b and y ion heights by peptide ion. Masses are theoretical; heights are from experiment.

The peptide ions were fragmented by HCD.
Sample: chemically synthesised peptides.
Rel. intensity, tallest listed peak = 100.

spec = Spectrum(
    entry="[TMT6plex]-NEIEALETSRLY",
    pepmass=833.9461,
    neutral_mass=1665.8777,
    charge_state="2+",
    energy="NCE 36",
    Mz=[182.081,295.165,344.213,451.266,473.256,538.298,586.340,597.822,639.346,686.867,715.382,743.409,768.389,786.419,881.473,899.504,952.510,1028.546,1081.552,1129.594,1194.636,1216.626,1323.679],
    rel=[5,9,32,6,79,11,37,6,40,62,77,13,18,100,17,58,55,57,39,12,46,8,24],
    annotation=["y1","y2","b1","y3","b2","y4","b3","y10 2+","y5","b10 2+","b4","b11 2+","y6","b5","y7","b6","y8","b7","y9","b8","y10","b9","y11"]
)

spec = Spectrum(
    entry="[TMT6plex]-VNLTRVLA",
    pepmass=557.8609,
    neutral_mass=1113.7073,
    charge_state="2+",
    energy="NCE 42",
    Mz=[203.139,329.239,407.261,443.282,456.795,458.309,513.337,556.366,559.356,657.413,672.440,786.483,912.583],
    rel=[22,36,100,79,17,11,14,88,12,36,13,45,3],
    annotation=["y2","b1","b5 2+","b2","b6 2+","y4","b7 2+","b3","y5","b4","y6","y7","b6"]
)

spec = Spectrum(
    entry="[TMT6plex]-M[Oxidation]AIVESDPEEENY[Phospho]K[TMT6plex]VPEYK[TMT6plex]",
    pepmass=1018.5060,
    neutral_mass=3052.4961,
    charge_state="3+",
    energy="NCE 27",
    Mz=[376.276,377.206,448.243,539.339,561.327,611.384,660.395,732.899,765.434,789.438,789.920,854.442,864.503,918.963,991.497,1032.011,1095.508,1133.040,1145.042,1247.096,1258.089],
    rel=[12,8,5,12,9,2,6,2,42,4,7,3,6,8,78,100,3,4,17,4,3],
    annotation=["y1","b1","b2","y2","b3","y6 2+","b4","y7 2+","y4","b5","y8 2+","y9 2+","y5","y10 2+","b7","y12 2+","b14 2+","y14 2+","b15 2+","y16 2+","b17 2+"]
)

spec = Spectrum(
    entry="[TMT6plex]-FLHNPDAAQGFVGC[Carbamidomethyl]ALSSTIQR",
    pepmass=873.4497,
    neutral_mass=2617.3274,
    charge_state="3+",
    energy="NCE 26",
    Mz=[175.119,371.216,477.256,512.774,548.293,604.341,612.322,640.833,691.373,714.367,741.424,763.901,792.412,804.457,872.427,875.495,907.946,939.462,964.488,1035.525,1092.547,1095.578,1191.615,1395.705,1523.763],
    rel=[5,8,6,34,42,10,68,74,46,94,16,100,32,17,9,18,31,6,30,9,89,11,44,29,11],
    annotation=["y1","b4 2+","b6 2+","b7 2+","b8 2+","y5","b9 2+","b10 2+","y6","b11 2+","b4","b12 2+","b13 2+","y7","b14 2+","y8","b15 2+","y18 2+","b16 2+","y9","y10","b8","y11","y13","y14"]
)

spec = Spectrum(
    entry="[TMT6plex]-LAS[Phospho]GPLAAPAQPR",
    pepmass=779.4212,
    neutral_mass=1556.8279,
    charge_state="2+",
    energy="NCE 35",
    Mz=[175.119,272.172,343.254,400.230,414.291,471.267,568.320,639.357,710.394,848.448,919.485,920.531,977.553,990.522,1158.612],
    rel=[17,42,100,7,61,3,46,31,21,4,7,30,58,9,2],
    annotation=["y1","y2","b1","y3","b2","y4","y5","y6","y7","b6","b7","y9","y10","b8","b10"]
)

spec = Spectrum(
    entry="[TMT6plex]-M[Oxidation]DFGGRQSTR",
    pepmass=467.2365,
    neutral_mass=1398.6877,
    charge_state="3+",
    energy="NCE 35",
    Mz=[175.119,363.199,454.738,491.257,492.233,512.252],
    rel=[8,4,100,4,10,4],
    annotation=["y1","y3","y8 2+","y4","b2","y9 2+"]
)

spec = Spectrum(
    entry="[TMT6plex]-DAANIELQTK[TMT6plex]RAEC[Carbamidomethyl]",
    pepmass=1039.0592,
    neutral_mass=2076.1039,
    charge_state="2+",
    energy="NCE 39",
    Mz=[179.048,345.197,416.234,487.271,535.229,601.314,617.842,714.398,843.441,866.964,892.487,950.039,956.525,1121.594,1234.677,1732.921],
    rel=[13,100,45,28,7,57,10,16,29,18,9,7,10,8,16,10],
    annotation=["y1","b1","b2","b3","y4","b4","y8 2+","b5","b6","y13 2+","y5","b13 2+","b7","y7","y8","y13"]
)